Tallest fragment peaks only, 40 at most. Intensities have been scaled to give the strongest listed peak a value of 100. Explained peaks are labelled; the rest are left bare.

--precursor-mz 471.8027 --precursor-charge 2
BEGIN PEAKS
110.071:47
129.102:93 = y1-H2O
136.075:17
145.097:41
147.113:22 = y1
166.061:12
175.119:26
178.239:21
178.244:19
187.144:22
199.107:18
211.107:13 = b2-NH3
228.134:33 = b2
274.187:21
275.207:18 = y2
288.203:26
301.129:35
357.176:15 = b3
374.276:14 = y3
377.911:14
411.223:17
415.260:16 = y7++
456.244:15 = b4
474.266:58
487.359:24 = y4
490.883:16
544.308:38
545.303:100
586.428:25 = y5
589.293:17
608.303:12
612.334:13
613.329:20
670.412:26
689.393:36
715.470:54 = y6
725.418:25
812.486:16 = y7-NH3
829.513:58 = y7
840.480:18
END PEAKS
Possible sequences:
- LNEVIVKK: 99%
PTMs: none
Formula: C43H79N11O12
Calculated mass: 941.5910 Da
Precursor error: -0.1 ppm
Backbone bonds with an ion: 7 of 7
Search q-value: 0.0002
Protein: Solute carrier family 12 member 5 (SLC12A5, Q9H2X9)
Position in protein: 1079-1086
Organism: Homo sapiens
Observed mass: 941.591 Da
Residues whose order the peaks leave open: none

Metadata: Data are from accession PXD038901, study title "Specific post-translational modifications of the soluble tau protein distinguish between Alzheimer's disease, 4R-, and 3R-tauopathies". Species: Homo sapiens. Sample details: material: post mortem brain cortex. The digestion used trypsin. The peptide ions were fragmented by HCD; the mass spectrometer was Orbitrap Fusion Lumos.